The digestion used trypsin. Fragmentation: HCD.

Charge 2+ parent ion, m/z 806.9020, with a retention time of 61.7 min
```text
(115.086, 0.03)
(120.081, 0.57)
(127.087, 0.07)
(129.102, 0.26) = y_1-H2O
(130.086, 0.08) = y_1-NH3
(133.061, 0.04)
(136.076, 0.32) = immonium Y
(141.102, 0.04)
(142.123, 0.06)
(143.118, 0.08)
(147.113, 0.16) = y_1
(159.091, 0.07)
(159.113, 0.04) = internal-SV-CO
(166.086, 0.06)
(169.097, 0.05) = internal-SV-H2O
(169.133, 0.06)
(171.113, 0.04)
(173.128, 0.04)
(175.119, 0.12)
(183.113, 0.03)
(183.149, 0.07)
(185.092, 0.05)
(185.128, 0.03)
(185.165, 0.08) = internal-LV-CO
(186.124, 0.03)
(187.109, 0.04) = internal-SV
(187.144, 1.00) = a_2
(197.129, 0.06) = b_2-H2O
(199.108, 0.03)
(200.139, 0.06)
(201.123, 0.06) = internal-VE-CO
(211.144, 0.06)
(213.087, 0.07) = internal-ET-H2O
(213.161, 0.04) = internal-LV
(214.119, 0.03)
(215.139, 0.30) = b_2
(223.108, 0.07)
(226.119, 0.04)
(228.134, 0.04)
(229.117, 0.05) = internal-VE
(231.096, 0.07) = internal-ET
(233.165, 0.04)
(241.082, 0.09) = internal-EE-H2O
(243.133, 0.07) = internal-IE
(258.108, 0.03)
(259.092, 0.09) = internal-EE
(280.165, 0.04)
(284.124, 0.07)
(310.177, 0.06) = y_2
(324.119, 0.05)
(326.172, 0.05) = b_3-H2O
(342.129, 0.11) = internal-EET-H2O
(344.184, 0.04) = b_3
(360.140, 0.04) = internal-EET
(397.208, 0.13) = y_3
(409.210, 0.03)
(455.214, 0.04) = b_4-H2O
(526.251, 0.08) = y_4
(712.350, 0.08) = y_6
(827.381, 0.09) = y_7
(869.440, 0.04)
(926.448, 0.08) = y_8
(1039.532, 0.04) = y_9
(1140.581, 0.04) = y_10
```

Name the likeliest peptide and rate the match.
TIEETLVDSVESYK
Estimated probability: 0.99

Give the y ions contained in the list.
y1, y2, y3, y4, y6, y7, y8, y9 and y10.

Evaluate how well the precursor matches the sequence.
The m/z should be 806.9013 in theory, so the error is +0.9 ppm.

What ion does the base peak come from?
The signal at m/z 187.144 is annotated a_2: the first 2 residues (TI), charge 1+, minus CO.

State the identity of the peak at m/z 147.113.
The signal at m/z 147.113 corresponds to y_1, namely the last residue (K), charge 1+.